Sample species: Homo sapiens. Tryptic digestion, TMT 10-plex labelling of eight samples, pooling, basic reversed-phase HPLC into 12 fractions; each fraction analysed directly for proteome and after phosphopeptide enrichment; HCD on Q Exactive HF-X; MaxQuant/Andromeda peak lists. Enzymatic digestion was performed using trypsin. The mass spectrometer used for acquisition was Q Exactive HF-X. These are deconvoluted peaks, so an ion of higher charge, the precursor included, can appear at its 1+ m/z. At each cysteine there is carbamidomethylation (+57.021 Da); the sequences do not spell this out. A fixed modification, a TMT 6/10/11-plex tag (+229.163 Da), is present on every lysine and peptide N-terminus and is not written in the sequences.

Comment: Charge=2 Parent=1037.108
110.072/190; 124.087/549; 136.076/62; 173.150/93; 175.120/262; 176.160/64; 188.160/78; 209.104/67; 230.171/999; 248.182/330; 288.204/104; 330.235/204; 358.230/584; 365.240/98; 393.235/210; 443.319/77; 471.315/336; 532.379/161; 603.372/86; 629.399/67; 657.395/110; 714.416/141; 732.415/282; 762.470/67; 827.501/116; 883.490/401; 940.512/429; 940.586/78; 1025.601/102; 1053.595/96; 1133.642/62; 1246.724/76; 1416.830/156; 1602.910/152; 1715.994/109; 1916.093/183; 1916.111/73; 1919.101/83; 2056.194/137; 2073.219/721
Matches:
#1 QLWGLLIEETEKR - almost certain, 99%
Molecular formula: C89[13C]8H159N21[15N]2O26
Calculated monoisotopic mass: 2072.2036 Da
Intensity explained: 55%
Cleavages seen: 9 of 12
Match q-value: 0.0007
Protein's organism: Homo sapiens
Residues whose order the peaks leave open: I7-E9, T10-E11
Ion assignments:
175.12 y1
532.38 y2
762.47 y4
1133.64 y7
1246.72 y8
1416.83 y10
1602.91 y11
1715.99 y12
358.23 b1
471.32 b2
657.40 b3
714.42 b4
827.50 b5
940.59 b6
330.24 a1
443.32 a2
629.40 a3
2073.22 precursor
230.17 intact tag